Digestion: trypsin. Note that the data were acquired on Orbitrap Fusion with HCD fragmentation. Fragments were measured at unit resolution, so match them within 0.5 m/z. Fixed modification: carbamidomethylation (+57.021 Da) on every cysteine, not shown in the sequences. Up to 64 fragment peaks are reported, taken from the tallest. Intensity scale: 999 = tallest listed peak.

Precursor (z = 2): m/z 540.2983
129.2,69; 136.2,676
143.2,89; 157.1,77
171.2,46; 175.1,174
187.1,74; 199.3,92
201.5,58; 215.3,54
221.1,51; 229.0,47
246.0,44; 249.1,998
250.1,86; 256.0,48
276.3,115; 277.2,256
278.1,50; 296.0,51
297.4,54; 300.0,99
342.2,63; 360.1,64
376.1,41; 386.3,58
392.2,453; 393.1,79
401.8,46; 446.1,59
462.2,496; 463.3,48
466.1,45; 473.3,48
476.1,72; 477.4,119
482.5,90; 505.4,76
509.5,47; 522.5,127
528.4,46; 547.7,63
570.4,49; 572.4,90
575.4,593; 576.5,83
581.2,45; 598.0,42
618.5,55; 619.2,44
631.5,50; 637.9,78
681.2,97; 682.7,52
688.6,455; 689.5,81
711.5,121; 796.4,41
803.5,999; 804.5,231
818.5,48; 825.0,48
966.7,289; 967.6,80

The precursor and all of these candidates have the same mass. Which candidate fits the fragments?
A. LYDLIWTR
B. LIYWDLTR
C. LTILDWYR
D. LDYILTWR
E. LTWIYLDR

It's A: LYDLIWTR.

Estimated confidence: near certain
Fragment ions:
- imm Y, 136.2
- y1-H2O, 157.1
- y1, 175.1
- a2, 249.1
- y2, 276.3
- b2, 277.2
- b3, 392.2
- b3 iso1, 393.1
- y3, 462.2
- y3 iso1, 463.3
- b4, 505.4
- y4, 575.4
- y4 iso1, 576.5
- b5, 618.5
- y5, 688.6
- y5 iso1, 689.5
- y6, 803.5
- y7, 966.7
- y7 iso1, 967.6